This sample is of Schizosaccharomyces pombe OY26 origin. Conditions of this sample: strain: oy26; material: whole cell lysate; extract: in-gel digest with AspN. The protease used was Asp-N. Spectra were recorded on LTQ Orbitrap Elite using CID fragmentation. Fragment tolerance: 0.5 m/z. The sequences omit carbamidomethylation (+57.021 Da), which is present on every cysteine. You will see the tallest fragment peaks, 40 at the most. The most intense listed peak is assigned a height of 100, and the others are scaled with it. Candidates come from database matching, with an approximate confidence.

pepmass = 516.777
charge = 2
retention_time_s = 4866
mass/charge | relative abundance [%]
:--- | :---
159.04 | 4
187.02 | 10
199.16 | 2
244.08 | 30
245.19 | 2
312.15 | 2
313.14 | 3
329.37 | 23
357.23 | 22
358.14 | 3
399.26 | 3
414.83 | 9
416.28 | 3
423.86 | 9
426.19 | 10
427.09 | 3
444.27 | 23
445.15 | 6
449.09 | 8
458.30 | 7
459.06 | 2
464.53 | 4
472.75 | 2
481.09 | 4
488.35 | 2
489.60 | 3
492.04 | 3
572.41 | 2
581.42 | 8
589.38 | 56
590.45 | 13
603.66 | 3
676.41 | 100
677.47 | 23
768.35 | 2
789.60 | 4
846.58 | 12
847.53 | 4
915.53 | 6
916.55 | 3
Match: DAGLSPRAFV
Posterior probability: 99%
Alternative assignments: none
Mods: none; Chemical formula: C46H73N13O14; Intensity explained: 86%; Bonds covered: 6 of 9; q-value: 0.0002; From protein: Probable ATP-citrate synthase subunit 1 (SPBC1703.07, Q9P7W3); Organism: Schizosaccharomyces pombe; Measured neutral mass: 1031.539 Da
Annotation: 589.38 = y5; 676.41 = y6; 789.60 = y7; 846.58 = y8; 423.86 = y8 2+; 187.02 = b2; 244.08 = b3; 357.23 = b4; 444.27 = b5; 768.35 = b8; 915.53 = b9; 572.41 = y5-NH3; 414.83 = y8-H2O 2+; 426.19 = b5-H2O; 159.04 = a2; 329.37 = a4; 416.28 = a5; 358.14 = b4 isotope; 427.09 = b5-H2O isotope; 445.15 = b5 isotope; 590.45 = y5 isotope; 677.47 = y6 isotope; 847.53 = y8 isotope; 916.55 = b9 isotope